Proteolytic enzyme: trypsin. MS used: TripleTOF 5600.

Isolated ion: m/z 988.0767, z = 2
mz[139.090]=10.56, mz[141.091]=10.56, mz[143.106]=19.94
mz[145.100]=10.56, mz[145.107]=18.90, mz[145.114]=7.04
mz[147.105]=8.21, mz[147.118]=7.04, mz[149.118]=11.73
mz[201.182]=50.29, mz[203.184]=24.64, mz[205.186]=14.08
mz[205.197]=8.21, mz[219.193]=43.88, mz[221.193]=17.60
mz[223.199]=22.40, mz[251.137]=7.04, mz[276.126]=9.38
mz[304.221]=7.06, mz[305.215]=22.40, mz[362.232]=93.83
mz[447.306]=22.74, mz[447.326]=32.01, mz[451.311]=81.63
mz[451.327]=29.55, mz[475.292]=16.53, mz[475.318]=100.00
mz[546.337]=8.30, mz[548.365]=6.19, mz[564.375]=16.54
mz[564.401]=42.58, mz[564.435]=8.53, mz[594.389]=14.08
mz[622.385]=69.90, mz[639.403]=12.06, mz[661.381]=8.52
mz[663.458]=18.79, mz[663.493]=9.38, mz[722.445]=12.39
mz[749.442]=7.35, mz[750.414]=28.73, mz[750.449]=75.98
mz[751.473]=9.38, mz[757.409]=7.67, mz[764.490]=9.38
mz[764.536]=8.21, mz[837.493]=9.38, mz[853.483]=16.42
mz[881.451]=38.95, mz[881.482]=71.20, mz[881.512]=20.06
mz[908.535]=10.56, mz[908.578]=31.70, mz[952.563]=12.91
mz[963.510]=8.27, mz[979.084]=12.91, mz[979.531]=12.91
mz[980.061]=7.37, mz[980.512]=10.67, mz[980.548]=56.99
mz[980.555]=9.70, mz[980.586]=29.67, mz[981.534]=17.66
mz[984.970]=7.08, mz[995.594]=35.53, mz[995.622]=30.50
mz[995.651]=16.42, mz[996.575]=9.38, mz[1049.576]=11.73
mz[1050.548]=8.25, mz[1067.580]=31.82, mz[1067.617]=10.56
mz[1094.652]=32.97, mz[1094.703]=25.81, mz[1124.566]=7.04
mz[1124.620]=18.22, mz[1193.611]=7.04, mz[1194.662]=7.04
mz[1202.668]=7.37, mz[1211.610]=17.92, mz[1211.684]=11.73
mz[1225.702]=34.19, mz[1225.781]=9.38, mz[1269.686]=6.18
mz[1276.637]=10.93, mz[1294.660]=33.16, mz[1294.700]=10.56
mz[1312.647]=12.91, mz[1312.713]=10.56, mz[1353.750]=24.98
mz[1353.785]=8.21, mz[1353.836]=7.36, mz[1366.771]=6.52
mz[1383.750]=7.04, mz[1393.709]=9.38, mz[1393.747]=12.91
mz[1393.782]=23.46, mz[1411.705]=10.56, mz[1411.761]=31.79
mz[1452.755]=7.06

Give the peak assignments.
y1 +K[+304.2054] = 451.31, y2 +L = 564.40, y3 +V = 663.46, y6 +GST = 908.58, y7 +S = 995.59, y8 +V = 1094.65, y9 +M = 1225.70, y10 +Q = 1353.79, b1 +[+304.2054]-G = 362.23, b2 +I = 475.32, b3 +F = 622.39, b4 +Q = 750.45, b5 +M = 881.48, b6 +V = 980.56, b7 +S = 1067.58, b8 +G = 1124.62, b10 +ST = 1312.71, b11 +V = 1411.76, b6-NH3 = 963.51, b7-H2O = 1049.58, b7-NH3 = 1050.55, b9-H2O = 1193.61, b10-H2O = 1294.66, b11-H2O = 1393.75, a2 = 447.33, a3 = 594.39, a4 = 722.45, a5 = 853.48, a6 = 952.56, a11 = 1383.75, p-H2O(2+) = 979.08

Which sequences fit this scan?
[+304.2054]-GIFQMVSGSTVLK[+304.2054]
Probability correct: 0.99